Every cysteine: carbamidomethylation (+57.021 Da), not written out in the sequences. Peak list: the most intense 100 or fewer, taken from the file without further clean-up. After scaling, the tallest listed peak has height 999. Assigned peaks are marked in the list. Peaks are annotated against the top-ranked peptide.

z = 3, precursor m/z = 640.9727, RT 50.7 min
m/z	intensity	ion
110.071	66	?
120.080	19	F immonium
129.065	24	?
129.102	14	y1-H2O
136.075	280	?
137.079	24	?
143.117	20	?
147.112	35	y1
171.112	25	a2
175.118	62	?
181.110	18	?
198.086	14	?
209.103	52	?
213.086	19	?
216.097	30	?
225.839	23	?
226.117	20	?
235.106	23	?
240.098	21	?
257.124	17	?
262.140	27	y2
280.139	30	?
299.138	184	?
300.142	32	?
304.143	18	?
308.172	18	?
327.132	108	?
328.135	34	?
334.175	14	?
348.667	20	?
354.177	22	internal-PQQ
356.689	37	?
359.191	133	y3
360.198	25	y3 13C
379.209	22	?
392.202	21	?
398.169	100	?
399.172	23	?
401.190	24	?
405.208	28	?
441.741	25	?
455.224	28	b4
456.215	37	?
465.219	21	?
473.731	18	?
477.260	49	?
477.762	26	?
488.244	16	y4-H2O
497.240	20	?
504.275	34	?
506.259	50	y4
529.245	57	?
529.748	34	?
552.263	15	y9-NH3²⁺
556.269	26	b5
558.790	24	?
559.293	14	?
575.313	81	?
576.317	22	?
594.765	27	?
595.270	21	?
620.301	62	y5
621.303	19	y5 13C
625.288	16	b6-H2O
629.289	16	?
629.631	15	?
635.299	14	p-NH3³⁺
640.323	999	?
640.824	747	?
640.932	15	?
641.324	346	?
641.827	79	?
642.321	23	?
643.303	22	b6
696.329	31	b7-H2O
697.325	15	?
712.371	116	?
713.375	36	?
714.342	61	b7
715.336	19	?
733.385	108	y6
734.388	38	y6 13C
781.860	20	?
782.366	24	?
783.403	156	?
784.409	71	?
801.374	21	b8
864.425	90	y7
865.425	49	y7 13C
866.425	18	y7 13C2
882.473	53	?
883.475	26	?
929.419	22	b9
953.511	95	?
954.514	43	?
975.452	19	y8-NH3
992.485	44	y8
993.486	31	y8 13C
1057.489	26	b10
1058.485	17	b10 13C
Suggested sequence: TPQQTSASQQMLNFPDK, probability 0.99
Modifications: none | Mass error: -4.4 ppm | Intensity explained: 19% | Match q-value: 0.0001 | Protein: SWI/SNF complex subunit SMARCC2 (SMARCC2, Q8TAQ2) | Position in protein: 548-564 | Precursor neutral mass: 1919.896 Da

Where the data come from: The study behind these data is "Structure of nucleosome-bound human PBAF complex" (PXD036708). Organism(s): Homo sapiens. The sample: strain: Expi293F; material: purified recombinant PBAF complex bound to acetylated nucleosome; treatment: DSS cross-linking with ADP-BeF3. Digestion enzyme: trypsin. Acquisition details: instrument Q Exactive, fragmentation HCD.